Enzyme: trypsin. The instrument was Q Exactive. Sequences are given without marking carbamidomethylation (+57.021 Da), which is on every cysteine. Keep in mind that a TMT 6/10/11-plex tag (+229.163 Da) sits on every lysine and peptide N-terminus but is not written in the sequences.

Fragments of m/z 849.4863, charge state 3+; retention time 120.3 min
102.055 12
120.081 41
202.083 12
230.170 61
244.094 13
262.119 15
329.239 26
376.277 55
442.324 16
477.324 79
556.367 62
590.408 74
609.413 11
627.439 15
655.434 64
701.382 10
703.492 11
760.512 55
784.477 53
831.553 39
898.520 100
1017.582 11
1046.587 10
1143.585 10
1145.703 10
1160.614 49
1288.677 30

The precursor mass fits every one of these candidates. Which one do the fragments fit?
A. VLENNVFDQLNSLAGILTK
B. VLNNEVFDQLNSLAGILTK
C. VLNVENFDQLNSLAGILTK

Pick C, VLNVENFDQLNSLAGILTK. b and y ions matched: 12 for A, 13 for B and 15 for C.

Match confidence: confident, 99%
Ion assignments:
* 376.277 = y1
* 477.324 = y2
* 590.408 = y3
* 703.492 = y4
* 760.512 = y5
* 831.553 = y6
* 1145.703 = y9
* 329.239 = b1
* 442.324 = b2
* 556.367 = b3
* 655.434 = b4
* 784.477 = b5
* 898.520 = b6
* 1160.614 = b8
* 1288.677 = b9
* 1143.585 = b8-NH3
* 627.439 = a4
* 202.083 = int. NS
* 244.094 = int. EN
* 262.119 = int. NF
* 102.055 = immonium E
* 120.081 = immonium F
* 230.170 = intact tag